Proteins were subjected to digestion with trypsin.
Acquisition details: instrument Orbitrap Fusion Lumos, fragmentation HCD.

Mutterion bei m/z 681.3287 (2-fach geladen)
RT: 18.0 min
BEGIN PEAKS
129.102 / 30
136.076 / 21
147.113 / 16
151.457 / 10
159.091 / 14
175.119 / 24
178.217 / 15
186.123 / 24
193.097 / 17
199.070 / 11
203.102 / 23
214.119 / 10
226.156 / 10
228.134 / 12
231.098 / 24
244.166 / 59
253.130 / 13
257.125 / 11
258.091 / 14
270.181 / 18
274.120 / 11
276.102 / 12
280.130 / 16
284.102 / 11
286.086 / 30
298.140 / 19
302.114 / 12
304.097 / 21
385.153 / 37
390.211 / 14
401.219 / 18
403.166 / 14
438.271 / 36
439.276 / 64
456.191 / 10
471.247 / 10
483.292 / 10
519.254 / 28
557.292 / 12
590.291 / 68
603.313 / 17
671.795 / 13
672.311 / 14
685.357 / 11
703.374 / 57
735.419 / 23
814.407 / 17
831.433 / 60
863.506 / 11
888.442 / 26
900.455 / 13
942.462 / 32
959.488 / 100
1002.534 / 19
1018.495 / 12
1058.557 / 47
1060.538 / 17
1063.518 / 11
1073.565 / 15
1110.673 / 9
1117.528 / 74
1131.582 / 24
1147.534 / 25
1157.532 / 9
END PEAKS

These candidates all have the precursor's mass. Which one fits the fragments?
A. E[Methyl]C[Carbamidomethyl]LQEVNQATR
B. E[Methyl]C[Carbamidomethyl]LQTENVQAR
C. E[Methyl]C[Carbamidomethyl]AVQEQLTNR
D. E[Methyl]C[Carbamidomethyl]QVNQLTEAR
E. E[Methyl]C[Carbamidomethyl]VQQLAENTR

E, peptide E[Methyl]C[Carbamidomethyl]VQQLAENTR. For the b and y ions, the match counts are 3 for A, 3 for B, 5 for C, 4 for D and 10 for E.

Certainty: 90%
Ions assigned:
y1 175.12
y3 390.21
y4 519.25
y5 590.29
y6 703.37
y7 831.43
y8 959.49
y9 1058.56
b2 304.10
b3 403.17
y6-18 685.36
y7-17 814.41
y8-17 942.46
y8-18(2+) 471.25
b2-18 286.09
b3-18 385.15
a2 276.10
int(VQ) 228.13
int(QQ) 257.13